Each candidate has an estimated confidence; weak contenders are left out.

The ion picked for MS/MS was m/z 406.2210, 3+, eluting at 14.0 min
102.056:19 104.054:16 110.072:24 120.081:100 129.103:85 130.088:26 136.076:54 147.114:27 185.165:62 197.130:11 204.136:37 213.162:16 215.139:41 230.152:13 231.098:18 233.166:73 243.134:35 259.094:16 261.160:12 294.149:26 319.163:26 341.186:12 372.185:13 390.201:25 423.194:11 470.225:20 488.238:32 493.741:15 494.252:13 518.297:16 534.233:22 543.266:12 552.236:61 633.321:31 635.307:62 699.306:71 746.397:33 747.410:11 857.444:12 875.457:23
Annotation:
| m/z | ion |
|---|---|
| 102.056 | imm(E) |
| 129.103 | y1-H2O |
| 130.088 | y1-NH3 |
| 147.114 | y1 |
| 185.165 | a2 |
| 204.136 | y2 |
| 213.162 | b2 |
| 319.163 | y3 |
| 390.201 | y4 |
| 493.741 | y9-H2O++ |
| 518.297 | y5 |
| 633.321 | y6 |
| 857.444 | y8-H2O |
| 875.457 | y8 |
First choice: VLEEIDKAN[Deamidated]GK, 99%
Mods: deamidation on N9 | Elemental formula: C52H89N13O20 | Calculated mass: 1215.6347 Da | Share of listed intensity explained: 34% | Bonds covered: 8 of 10 | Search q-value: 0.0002 | Source protein: Heat shock protein 78, mitochondrial (HSP78, P33416) | Precursor neutral mass: 1215.641 Da

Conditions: The biological material was derived from Saccharomyces cerevisiae. Conditions of this sample: material: mitochondria; genotype: fmp40 deletion; method: Orbitrap Exploris 480, DDA positive mode. The peptides result from digestion with trypsin. The peptide ions were fragmented by HCD.